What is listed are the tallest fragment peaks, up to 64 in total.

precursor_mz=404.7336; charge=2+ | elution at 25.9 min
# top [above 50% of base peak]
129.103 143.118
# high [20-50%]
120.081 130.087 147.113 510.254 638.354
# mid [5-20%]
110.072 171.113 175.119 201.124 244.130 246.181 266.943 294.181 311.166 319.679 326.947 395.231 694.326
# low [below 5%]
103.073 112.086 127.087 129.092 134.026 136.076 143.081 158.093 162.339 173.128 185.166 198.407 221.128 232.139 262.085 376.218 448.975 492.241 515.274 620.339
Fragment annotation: 147.113 -> y1; 294.181 -> y2; 395.231 -> y3; 510.254 -> y4; 638.354 -> y5; 319.679 -> y5^2+; 376.218 -> y6^2+; 171.113 -> b2; 515.274 -> b5; 129.103 -> y1-H2O; 130.087 -> y1-NH3; 492.241 -> y4-H2O; 620.339 -> y5-H2O; 311.166 -> y5-NH3^2+; 143.118 -> a2; 244.130 -> int(KD); 120.081 -> immonium F
Best match: GIKDTFK
Posterior probability: 0.99
PTMs: none
Molecular formula: C37H61N9O11
Calculated mass: 807.4491 Da
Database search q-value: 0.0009

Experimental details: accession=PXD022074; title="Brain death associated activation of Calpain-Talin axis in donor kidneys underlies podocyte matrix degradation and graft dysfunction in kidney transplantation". Organism: Homo sapiens. Recorded for this sample: run type: fraction series; material: kidney cortex biopsy, pooled; fraction: gel slice 13. The peptides come from proteins digested with trypsin. What were the spectra measured on? Q Exactive HF.